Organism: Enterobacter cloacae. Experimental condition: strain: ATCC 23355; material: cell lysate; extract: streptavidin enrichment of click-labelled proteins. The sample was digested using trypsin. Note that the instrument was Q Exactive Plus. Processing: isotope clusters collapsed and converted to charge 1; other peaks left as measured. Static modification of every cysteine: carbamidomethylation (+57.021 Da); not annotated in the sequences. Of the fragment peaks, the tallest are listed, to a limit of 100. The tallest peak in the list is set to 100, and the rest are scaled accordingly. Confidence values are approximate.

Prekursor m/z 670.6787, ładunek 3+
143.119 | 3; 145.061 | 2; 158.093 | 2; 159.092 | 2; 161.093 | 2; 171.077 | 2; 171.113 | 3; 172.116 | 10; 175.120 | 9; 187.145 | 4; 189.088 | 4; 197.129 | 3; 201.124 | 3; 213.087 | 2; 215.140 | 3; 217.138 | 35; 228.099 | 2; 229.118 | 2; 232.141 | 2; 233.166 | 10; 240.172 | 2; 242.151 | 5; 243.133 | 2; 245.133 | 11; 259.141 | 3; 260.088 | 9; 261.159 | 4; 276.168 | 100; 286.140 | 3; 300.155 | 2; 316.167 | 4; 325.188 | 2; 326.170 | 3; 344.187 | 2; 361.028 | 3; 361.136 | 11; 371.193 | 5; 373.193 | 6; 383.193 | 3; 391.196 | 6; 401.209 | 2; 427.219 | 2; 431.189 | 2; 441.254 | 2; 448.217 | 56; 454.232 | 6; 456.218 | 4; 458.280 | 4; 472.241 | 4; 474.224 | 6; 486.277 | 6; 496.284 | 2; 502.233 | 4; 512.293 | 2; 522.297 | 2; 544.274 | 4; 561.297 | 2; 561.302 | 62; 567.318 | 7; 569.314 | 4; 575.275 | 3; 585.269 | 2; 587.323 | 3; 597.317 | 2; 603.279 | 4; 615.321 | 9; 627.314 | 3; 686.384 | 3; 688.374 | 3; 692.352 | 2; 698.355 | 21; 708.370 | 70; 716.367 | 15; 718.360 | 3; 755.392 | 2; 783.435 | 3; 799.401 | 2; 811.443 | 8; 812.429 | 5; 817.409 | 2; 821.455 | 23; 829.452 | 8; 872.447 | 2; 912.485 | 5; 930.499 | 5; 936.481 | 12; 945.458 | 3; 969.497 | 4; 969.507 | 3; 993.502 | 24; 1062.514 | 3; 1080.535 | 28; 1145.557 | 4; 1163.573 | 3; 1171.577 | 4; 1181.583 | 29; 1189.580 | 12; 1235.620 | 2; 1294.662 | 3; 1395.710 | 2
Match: MIAGLETITSGDLFIGDTR (0.99)
Precursor mass error: +0.2 ppm | Explained intensity: 76% | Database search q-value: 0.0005 | Measured neutral mass: 2009.014 Da | Order not fixed by the main ion series: M1-I2
Marked peaks: 276.168 is y2, 708.370 is y6, 448.217 is y4, 217.138 is a2, 1181.583 is y11, 1080.535 is y10, 993.502 is y9, 821.455 is y7, 698.355 is y13²⁺, 716.367 is b7, 936.481 is y8, 1189.580 is b12, 245.133 is b2, 361.136 is int TSGD, 233.166 is int LF-CO, 175.120 is y1, 260.088 is int SGD, 615.321 is b6, 811.443 is b8-H2O, 829.452 is b8, 373.193 is b4, 391.196 is y3, 486.277 is b5, 930.499 is b9, 912.485 is b9-H2O, 242.151 is int IAG, 371.193 is int AGLE, 261.159 is int LF, 458.280 is a5, 189.088 is int TS, 1171.577 is b12-H2O, 544.274 is y5-NH3, 187.145 is int TI-CO, 316.167 is b3, 215.140 is int TI, 587.323 is a6, 259.141 is y2-NH3, 1163.573 is y11-H2O, 201.124 is int DL-CO, 197.129 is int TI-H2O, 143.119 is int GL-CO, 286.140 is int GDL, 1294.662 is y12, 688.374 is a7, 171.113 is int GL, 145.061 is int SG, 243.133 is int LE, 171.077 is int TS-H2O, 300.155 is int GLE, 158.093 is y1-NH3, 229.118 is int DL, 431.189 is y4-NH3, 161.093 is int TS-CO, 1395.710 is y13, 561.297 is y5